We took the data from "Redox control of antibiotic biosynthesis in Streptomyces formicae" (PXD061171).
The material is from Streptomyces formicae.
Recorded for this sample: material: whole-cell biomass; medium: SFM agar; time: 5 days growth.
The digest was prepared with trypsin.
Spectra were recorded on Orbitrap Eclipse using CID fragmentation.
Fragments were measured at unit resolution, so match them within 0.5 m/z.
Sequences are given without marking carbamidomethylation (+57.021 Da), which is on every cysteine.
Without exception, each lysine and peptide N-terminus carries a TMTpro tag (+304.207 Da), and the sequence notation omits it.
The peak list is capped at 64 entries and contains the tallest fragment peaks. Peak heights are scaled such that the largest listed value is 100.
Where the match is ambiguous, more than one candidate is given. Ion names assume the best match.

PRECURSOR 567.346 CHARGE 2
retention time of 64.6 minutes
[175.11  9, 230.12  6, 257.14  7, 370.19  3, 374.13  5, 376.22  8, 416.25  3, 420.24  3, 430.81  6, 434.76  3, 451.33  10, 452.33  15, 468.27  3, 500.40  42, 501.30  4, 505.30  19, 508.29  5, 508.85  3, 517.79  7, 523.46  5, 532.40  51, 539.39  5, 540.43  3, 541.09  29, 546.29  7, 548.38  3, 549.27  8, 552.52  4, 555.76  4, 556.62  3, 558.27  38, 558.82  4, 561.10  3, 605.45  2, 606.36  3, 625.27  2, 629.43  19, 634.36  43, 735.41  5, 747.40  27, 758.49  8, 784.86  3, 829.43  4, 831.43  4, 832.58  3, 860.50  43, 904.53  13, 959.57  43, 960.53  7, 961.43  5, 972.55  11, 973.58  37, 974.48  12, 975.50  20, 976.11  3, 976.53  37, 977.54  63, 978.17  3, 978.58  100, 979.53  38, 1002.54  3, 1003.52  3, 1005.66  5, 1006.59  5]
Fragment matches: 175.11 -> y1 | 257.14 -> y2-NH3 | 376.22 -> b1 | 500.40 -> y4 | 501.30 -> y4 M+1 | 505.30 -> b2 | 558.27 -> prec-H2O(2+) | 606.36 -> a3 | 629.43 -> y5 | 634.36 -> b3 | 747.40 -> b4 | 758.49 -> y6 | 860.50 -> b5 | 959.57 -> b6 | 960.53 -> b6 M+1
Call: AEELLVR
Conf.: 0.99
Modified residues: only the fixed ones
Formula: C44[13C]7H89N11[15N]2O15
Explained intensity: 35%
Cleavages seen: 6 of 6
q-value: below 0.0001
Protein: N-carbamoylputrescine amidase / Omega amidase (Nit2-like protein) (KY5_6701, A0A291QJ17)
Location: 243-249
Observed mass: 1132.677 Da
Order taken from the database: none